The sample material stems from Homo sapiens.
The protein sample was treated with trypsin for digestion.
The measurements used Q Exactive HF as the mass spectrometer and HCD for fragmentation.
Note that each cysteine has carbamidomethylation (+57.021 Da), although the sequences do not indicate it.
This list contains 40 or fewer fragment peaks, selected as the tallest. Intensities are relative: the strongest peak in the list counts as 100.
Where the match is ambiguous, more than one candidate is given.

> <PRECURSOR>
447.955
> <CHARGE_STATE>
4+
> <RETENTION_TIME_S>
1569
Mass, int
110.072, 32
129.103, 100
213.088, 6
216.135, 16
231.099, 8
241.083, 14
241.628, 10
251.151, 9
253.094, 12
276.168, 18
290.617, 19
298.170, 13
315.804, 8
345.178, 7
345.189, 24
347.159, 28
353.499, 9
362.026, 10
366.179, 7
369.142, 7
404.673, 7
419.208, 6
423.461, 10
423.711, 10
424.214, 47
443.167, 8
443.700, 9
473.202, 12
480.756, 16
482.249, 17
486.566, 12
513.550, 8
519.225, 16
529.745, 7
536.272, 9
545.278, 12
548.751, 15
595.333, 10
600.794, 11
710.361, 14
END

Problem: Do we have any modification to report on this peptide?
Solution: Yes, it carries phosphorylation on S12.

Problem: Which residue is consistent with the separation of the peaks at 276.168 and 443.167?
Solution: Peak-to-peak difference 166.999; matches serine (S) with phosphorylation, residue mass 166.998.

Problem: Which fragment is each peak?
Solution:
mz,ion
110.072,H immonium
216.135,b2
241.628,y4-98^2+
251.151,LH internal
253.094,HD internal
276.168,y2
290.617,y4^2+
298.170,y5-98^2+
315.804,y7^3+
345.178,b3
345.189,y3-98
347.159,y5^2+
353.499,y8^3+
366.179,LHD internal
404.673,y6^2+
423.461,prec-98^4+
423.711,prec-98^4+ isotope
424.214,y7-98^2+
443.167,y3
443.700,prec-17^4+
473.202,y7^2+
480.756,y8-98^2+
482.249,y4-98
529.745,y8^2+
545.278,y9-98^2+
548.751,b9^2+
595.333,y5-98
710.361,y6-98

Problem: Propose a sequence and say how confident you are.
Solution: SKEEQELHDIHS[+79.9663]TR 0.95

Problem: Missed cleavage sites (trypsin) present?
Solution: 1 skipped, after K2.

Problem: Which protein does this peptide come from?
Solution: Neuronal membrane glycoprotein M6-a (GPM6A, P51674), residues 256 to 269.

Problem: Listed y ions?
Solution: y2, y3, y4, y5, y6, y7 and y8.

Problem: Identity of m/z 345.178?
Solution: The ion b3 accounts for m/z 345.178: the first 3 residues (SKE), charge 1+.